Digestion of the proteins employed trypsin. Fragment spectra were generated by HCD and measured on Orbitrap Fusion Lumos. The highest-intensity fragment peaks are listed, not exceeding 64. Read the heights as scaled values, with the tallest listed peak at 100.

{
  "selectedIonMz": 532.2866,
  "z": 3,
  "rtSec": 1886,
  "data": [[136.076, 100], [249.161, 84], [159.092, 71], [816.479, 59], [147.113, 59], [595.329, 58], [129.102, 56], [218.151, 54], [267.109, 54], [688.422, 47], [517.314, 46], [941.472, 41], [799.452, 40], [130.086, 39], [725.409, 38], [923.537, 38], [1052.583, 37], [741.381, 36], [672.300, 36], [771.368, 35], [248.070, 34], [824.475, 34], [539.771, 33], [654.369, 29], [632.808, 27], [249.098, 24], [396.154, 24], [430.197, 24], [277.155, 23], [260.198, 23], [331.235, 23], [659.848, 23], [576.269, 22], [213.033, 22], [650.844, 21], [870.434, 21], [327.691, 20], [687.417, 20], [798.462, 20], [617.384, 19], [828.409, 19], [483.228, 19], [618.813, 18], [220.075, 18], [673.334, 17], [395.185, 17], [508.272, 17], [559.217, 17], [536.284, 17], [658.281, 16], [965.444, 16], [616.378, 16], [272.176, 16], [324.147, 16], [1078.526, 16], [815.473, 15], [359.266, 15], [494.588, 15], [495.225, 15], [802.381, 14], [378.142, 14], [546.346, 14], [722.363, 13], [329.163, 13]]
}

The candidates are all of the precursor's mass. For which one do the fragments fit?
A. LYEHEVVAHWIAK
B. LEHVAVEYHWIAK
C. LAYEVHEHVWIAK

LYEHEVVAHWIAK (A).

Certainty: secure, 99%
Labelled peaks: 147.113 -> y(1), 218.151 -> y(2), 331.235 -> y(3), 517.314 -> y(4), 654.369 -> y(5), 327.691 -> y(5)++, 725.409 -> y(6), 824.475 -> y(7), 923.537 -> y(8), 1052.583 -> y(9), 595.329 -> y(10)++, 659.848 -> y(11)++, 741.381 -> y(12)++, 494.588 -> y(12)+++, 277.155 -> b(2), 672.300 -> b(5), 771.368 -> b(6), 870.434 -> b(7), 941.472 -> b(8), 1078.526 -> b(9), 539.771 -> b(9)++, 632.808 -> b(10)++, 129.102 -> y(1)-H2O, 130.086 -> y(1)-NH3, 650.844 -> y(11)-H2O++, 249.161 -> a(2), 249.098 -> int. EH-H2O, 267.109 -> int. EH, 324.147 -> int. HW, 378.142 -> int. EHE-H2O, 395.185 -> int. AHW, 396.154 -> int. EHE, 559.217 -> int. YEHE, 136.076 -> immonium Y, 159.092 -> immonium W
Probably co-isolated: SC[Carbamidomethyl]QAAWVLK/2 at m/z 531.77, with 248.070 -> b(2), 260.198 -> y(2), 359.266 -> y(3), 616.378 -> y(5), 687.417 -> y(6), 815.473 -> y(7)